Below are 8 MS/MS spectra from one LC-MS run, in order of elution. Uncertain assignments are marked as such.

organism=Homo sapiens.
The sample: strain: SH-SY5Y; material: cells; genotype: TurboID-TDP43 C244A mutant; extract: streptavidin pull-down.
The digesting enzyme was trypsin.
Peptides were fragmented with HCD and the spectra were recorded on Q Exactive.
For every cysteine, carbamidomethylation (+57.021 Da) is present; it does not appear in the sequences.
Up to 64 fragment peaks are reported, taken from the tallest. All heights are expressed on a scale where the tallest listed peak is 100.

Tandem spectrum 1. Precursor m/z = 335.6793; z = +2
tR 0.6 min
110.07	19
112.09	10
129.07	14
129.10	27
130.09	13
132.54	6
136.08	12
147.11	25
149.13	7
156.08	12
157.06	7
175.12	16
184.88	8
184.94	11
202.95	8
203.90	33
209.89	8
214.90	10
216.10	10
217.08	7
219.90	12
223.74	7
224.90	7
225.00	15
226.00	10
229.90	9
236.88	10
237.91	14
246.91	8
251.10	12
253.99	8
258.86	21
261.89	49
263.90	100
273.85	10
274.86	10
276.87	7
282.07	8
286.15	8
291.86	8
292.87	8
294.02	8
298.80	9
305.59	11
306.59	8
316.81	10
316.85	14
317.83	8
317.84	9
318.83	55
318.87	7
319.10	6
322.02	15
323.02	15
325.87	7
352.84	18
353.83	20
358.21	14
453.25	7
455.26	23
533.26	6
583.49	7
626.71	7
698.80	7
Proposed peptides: not identified

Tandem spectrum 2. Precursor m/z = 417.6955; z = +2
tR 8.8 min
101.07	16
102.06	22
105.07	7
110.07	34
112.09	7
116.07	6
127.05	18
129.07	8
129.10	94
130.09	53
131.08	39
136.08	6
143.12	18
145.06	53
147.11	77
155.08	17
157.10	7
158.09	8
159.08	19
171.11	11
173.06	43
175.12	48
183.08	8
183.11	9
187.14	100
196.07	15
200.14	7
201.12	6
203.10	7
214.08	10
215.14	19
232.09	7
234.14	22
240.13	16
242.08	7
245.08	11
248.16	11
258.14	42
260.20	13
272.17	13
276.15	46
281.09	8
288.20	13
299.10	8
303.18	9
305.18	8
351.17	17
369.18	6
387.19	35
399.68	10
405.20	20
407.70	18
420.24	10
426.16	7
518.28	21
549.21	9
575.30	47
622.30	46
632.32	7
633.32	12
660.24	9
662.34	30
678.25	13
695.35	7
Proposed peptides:
1. DGSGLEEK - 0.99
Chemical formula: C33H55N9O16
Matched intensity: 46%
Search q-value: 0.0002
Organism: Homo sapiens
Ions assigned: 102.06 -> imm E; 129.10 -> y1-H2O; 130.09 -> y1-NH3; 145.06 -> a2; 147.11 -> y1; 173.06 -> b2; 232.09 -> a3; 242.08 -> b3-H2O; 258.14 -> y2-H2O; 276.15 -> y2; 299.10 -> b4-H2O; 351.17 -> y7-H2O++; 387.19 -> y3-H2O; 405.20 -> y3; 518.28 -> y4; 575.30 -> y5; 662.34 -> y6

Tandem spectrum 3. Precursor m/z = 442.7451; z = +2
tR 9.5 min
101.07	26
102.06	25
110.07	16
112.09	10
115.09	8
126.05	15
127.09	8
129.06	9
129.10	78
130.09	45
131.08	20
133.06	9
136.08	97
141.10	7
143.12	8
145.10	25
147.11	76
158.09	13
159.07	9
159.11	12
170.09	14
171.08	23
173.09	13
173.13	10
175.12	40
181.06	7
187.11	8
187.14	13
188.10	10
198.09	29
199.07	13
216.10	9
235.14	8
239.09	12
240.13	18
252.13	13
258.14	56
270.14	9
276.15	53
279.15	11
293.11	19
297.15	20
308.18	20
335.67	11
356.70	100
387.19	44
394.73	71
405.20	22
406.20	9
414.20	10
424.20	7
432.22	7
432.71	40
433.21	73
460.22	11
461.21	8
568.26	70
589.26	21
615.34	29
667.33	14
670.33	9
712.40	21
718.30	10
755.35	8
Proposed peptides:
1. TAPPGSAVGK - 0.90
Chemical formula: C38H65N11O13
Matched intensity: 36%
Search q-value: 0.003
Organism: Homo sapiens
Ions assigned: 129.10 -> y1-H2O; 130.09 -> y1-NH3; 145.10 -> a2; 147.11 -> y1; 173.09 -> b2; 187.11 -> y2-NH3; 198.09 -> GSA-H2O internal; 216.10 -> GSA internal; 240.13 -> SAV-H2O internal; 252.13 -> b3-H2O; 258.14 -> SAV internal; 270.14 -> b3; 308.18 -> y7++; 356.70 -> y8++; 615.34 -> y7; 712.40 -> y8

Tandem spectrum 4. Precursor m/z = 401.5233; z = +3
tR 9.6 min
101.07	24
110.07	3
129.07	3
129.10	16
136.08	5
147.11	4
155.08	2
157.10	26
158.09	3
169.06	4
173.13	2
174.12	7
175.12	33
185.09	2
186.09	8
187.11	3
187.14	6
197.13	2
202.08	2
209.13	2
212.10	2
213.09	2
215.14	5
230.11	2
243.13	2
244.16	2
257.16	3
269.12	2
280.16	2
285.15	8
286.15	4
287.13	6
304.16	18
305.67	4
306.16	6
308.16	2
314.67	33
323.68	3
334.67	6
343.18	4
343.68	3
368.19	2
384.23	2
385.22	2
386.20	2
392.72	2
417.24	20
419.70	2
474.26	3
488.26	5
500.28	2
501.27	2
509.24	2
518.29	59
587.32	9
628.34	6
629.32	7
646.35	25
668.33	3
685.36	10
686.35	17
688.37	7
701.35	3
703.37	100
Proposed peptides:
1. GQYQDHAIDR - 0.90
Chemical formula: C50H75N17O18
Matched intensity: 17%
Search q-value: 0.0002
Organism: Homo sapiens
Ions assigned: 101.07 -> imm Q; 110.07 -> imm H; 136.08 -> imm Y; 158.09 -> a2; 169.06 -> b2-NH3; 175.12 -> y1; 186.09 -> b2; 306.16 -> y5++; 385.22 -> y3-H2O; 386.20 -> y3-NH3; 474.26 -> y4; 509.24 -> y8++

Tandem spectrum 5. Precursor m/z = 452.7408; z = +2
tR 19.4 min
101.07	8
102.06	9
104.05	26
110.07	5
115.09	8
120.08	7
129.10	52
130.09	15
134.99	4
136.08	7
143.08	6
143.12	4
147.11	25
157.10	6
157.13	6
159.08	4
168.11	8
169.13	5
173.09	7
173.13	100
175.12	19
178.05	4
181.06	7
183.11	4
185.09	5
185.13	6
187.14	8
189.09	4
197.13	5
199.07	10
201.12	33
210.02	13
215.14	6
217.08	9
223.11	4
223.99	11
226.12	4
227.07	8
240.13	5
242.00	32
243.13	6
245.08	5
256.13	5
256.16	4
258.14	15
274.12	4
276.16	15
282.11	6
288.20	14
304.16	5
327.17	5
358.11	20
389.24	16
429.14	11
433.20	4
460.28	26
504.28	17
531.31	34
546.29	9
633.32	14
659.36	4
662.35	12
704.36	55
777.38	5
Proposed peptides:
1. SLAESELR - 0.80
Ions assigned: 102.06 -> imm E; 173.13 -> a2; 175.12 -> y1; 183.11 -> b2-H2O; 201.12 -> b2; 288.20 -> y2; 504.28 -> y4; 633.32 -> y5; 704.36 -> y6

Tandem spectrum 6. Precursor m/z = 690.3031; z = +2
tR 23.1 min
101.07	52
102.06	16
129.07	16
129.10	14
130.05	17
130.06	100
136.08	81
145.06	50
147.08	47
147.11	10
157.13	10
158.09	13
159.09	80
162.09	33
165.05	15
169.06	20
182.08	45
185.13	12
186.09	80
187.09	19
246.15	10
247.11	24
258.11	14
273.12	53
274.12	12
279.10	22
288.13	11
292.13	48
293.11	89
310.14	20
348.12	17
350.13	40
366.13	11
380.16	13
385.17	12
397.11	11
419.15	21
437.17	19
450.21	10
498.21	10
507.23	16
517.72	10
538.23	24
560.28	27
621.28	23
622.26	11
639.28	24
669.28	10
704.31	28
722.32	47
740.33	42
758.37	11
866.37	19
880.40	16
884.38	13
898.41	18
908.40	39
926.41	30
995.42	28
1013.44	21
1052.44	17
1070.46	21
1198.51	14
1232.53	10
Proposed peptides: no reliable match

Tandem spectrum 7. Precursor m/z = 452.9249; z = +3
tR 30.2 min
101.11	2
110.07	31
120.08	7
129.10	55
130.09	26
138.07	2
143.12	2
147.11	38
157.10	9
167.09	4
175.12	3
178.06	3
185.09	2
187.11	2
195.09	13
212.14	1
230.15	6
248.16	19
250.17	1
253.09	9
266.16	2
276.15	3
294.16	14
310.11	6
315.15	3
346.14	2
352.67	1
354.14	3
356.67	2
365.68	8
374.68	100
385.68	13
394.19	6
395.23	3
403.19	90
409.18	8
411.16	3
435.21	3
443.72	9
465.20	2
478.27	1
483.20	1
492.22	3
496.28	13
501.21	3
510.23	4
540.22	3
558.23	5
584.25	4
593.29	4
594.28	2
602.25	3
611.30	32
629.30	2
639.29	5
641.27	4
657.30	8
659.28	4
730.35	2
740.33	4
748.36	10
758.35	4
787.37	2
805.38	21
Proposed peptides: no reliable match

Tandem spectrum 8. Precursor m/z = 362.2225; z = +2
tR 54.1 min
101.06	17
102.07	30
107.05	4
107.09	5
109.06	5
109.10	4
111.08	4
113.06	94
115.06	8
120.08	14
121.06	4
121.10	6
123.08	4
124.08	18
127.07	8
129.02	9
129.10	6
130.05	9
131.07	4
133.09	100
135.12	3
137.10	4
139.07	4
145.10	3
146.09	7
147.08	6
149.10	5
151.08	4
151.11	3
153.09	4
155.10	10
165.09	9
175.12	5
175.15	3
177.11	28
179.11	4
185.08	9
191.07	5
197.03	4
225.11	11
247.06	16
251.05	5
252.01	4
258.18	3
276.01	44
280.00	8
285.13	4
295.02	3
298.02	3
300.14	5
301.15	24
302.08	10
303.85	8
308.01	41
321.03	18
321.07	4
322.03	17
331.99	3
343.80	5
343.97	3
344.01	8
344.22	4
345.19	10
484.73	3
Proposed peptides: none found